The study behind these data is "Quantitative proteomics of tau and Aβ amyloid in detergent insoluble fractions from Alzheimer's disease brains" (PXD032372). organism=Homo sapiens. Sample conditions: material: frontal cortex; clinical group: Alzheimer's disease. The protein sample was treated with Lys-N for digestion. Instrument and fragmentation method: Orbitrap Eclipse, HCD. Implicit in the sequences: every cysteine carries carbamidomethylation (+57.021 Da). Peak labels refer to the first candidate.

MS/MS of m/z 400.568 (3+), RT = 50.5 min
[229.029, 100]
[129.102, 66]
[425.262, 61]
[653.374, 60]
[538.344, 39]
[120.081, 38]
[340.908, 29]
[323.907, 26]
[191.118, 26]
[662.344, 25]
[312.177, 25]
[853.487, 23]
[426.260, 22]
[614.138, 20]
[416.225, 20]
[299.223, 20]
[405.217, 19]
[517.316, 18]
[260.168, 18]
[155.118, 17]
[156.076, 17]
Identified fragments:
- immonium F, 120.081
- y1, 156.076
- y2, 312.177
- b4-18, 416.225
- y3, 425.262
- y4, 538.344
- y5, 653.374
- b6, 662.344
- y7, 853.487
Candidates:
1) KAFSIDIIRH	0.99
PTMs: none; Chemical formula: C55H90N16O14; Cleavages seen: 6 of 9; From protein: Microtubule-actin cross-linking factor 1, isoforms 6/7 (MACF1, O94854); Taxon: Homo sapiens